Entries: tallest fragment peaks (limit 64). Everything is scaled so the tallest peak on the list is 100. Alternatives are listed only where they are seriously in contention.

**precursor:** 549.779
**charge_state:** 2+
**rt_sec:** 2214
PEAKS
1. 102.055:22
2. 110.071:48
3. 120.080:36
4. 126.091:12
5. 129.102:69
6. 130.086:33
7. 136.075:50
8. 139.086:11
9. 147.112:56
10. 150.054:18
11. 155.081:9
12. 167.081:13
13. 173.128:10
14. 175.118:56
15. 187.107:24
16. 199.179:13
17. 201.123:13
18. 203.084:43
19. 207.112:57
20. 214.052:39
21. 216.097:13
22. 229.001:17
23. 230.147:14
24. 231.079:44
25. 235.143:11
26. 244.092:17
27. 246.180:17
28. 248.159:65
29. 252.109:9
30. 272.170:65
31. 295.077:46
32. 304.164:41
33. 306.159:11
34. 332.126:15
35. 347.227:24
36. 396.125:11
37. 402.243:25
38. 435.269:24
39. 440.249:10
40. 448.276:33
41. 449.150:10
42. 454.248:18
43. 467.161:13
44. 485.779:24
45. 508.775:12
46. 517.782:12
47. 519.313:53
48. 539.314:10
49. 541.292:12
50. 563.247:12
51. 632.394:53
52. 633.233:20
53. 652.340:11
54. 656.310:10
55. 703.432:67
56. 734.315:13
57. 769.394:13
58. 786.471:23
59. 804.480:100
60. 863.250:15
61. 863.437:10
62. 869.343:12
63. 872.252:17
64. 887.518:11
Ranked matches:
* M[+15.9949]M[+15.9949]TALATVTK | firm, 99%
Mods: oxidation on M1 and oxidation on M2
Theoretical neutral mass: 1097.5461 Da
Bond coverage: 8 of 9
Protein: Sigma-E factor regulatory protein RseC (VC_2464, Q9KPA9)
Protein's organism: Vibrio cholerae
Observed mass: 1097.543 Da
Matched peaks: 147.112 y1, 248.159 y2, 347.227 y3, 448.276 y4, 519.313 y5, 632.394 y6, 703.432 y7, 804.480 y8, 295.077 b2, 396.125 b3, 467.161 b4, 129.102 y1-H2O, 130.086 y1-NH3, 230.147 y2-H2O, 786.471 y8-H2O, 887.518 y9-CH4SO, 231.079 b2-CH4SO, 332.126 b3-CH4SO, 449.150 b4-H2O, 734.315 b7-H2O, 517.782 precursor-CH4SO++

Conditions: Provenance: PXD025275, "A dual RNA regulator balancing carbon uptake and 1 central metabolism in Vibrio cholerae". The analysed material came from Vibrio cholerae O1 biovar El Tor str. N16961. Sample details: material: cell lysate immunoprecipitate; genotype: wild type with SPA-tagged vcdP over-expression plasmid; treatment: anti-FLAG pull-down; medium: LB; time: mid-log phase. Protease for the digest: trypsin. The fragmentation method was HCD, and the measurements were made on Q Exactive Plus.